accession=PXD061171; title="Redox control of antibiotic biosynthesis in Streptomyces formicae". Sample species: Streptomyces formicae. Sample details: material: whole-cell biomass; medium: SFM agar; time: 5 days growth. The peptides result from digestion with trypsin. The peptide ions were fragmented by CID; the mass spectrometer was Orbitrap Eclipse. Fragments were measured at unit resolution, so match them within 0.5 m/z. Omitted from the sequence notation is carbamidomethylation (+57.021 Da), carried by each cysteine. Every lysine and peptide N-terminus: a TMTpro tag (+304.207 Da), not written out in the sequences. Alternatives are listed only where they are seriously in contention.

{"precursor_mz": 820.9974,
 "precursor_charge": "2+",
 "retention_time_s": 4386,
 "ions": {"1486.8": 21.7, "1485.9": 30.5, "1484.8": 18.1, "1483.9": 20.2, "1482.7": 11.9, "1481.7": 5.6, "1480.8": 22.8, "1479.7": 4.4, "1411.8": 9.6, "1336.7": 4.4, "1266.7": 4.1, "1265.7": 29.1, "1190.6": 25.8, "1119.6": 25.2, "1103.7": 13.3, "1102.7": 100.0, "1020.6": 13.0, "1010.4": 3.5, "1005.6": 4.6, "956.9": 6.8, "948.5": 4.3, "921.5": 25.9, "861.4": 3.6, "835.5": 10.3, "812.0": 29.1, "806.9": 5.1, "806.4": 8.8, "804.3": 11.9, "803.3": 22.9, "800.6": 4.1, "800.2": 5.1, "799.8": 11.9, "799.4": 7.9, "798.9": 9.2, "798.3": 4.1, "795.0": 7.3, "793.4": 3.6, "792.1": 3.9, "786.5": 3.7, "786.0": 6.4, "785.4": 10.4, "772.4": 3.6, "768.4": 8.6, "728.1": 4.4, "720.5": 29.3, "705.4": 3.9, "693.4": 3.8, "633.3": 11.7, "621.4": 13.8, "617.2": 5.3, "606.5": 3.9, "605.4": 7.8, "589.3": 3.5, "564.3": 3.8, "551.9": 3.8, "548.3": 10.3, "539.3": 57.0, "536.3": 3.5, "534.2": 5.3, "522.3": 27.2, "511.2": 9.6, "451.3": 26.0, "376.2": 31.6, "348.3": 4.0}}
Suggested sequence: AYPGIDVVAK, secure, 99%
Chemical formula: C64[13C]14H127N13[15N]4O20 | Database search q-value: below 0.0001 | Measured neutral mass: 1639.980 Da | Order not shown by the fragments: none
Peak assignments:
- y1, 451.3
- y2, 522.3
- y3, 621.4
- y4, 720.5
- y5, 835.5
- y6, 948.5
- y7, 1005.6
- y8, 1102.7
- y8²⁺, 551.9
- y9, 1265.7
- y9²⁺, 633.3
- b1, 376.2
- b2, 539.3
- b4, 693.4
- b5, 806.4
- b6, 921.5
- b7, 1020.6
- b8, 1119.6
- b9, 1190.6
- a1, 348.3
- a2, 511.2
- prec-H2O²⁺, 812.0
- y8 isotope, 1103.7
- y9 isotope, 1266.7